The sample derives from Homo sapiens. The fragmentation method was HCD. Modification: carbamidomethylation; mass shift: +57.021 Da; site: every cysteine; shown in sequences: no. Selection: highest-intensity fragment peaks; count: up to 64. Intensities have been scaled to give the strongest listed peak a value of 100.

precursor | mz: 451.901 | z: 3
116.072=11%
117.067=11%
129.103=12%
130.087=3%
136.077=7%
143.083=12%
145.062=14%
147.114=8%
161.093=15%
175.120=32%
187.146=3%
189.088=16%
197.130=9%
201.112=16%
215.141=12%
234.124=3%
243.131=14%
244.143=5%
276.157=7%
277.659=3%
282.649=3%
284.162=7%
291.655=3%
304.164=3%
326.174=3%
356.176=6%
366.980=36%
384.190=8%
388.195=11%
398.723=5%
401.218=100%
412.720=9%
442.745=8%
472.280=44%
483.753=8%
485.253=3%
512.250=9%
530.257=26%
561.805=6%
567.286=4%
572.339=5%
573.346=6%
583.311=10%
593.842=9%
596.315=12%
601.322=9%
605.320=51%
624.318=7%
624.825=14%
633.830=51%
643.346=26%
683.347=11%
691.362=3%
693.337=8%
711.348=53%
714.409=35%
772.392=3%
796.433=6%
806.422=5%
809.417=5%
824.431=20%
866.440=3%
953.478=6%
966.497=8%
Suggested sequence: SGSRPPELEPER - near certain
Modified residues: none
Elemental formula: C56H92N18O21
Share of listed intensity explained: 63%
Cleavages seen: 11 of 11
Measured neutral mass: 1352.681 Da
Peak identities:
116.072=11% n/a
117.067=11% a2
129.103=12% n/a
130.087=3% n/a
136.077=7% n/a
143.083=12% n/a
145.062=14% b2
147.114=8% n/a
161.093=15% n/a
175.120=32% y1
187.146=3% n/a
189.088=16% n/a
197.130=9% n/a
201.112=16% y3^2+
215.141=12% n/a
234.124=3% b5-H2O^2+
243.131=14% b5^2+
244.143=5% SR internal
276.157=7% n/a
277.659=3% n/a
282.649=3% b6-H2O^2+
284.162=7% n/a
291.655=3% b6^2+
304.164=3% y2
326.174=3% n/a
356.176=6% b7^2+
366.980=36% n/a
384.190=8% y3-NH3
388.195=11% b4
398.723=5% n/a
401.218=100% y3
412.720=9% b8^2+
442.745=8% n/a
472.280=44% n/a
483.753=8% y8^2+
485.253=3% b5
512.250=9% y4-H2O
530.257=26% y4
561.805=6% y9^2+
567.286=4% n/a
572.339=5% n/a
573.346=6% n/a
583.311=10% n/a
593.842=9% n/a
596.315=12% y10-H2O^2+
601.322=9% n/a
605.320=51% y10^2+
624.318=7% n/a
624.825=14% y11-H2O^2+
633.830=51% y11^2+
643.346=26% y5
683.347=11% n/a
691.362=3% n/a
693.337=8% b7-H2O
711.348=53% b7
714.409=35% n/a
772.392=3% y6
796.433=6% a8
806.422=5% b8-H2O
809.417=5% n/a
824.431=20% b8
866.440=3% n/a
953.478=6% b9
966.497=8% y8